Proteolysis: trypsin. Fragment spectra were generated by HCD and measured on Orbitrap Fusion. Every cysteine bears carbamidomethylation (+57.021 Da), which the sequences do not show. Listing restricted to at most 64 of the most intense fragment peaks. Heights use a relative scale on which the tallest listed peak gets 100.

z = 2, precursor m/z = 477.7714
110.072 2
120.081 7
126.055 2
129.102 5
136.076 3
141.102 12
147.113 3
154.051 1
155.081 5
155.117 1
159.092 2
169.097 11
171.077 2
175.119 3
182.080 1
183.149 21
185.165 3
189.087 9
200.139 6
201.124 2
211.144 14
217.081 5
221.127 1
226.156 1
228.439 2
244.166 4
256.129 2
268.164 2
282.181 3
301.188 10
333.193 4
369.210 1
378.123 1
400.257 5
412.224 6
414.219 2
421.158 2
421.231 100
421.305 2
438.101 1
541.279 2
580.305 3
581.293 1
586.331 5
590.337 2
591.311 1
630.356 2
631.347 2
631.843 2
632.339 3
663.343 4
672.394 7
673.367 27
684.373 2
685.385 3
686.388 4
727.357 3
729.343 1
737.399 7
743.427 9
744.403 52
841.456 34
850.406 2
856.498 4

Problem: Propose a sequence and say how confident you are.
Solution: LPASWVGPK
Reliability: good, 90%
Not ruled out: none close

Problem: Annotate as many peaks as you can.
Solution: y8^2 (421.23), y7 (744.40), y8 (841.46), y6 (673.37), a2 (183.15), b2 (211.14), internal PA-28 (141.10), internal PA (169.10), y3 (301.19), y8-18^2 (412.22), y1-18 (129.10), y4 (400.26), y5 (586.33), internal GP (155.08), y2 (244.17), y1 (147.11), b3 (282.18), internal PASWV (541.28), W immonium (159.09), internal PAS (256.13), b4 (369.21), y2-18 (226.16)

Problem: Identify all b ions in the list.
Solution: b2, b3 and b4.

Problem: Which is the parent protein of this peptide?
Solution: Lysosomal membrane ascorbate-dependent ferrireductase CYB561A3 (Cyb561a3, Q5U2W7), residues 68 to 76.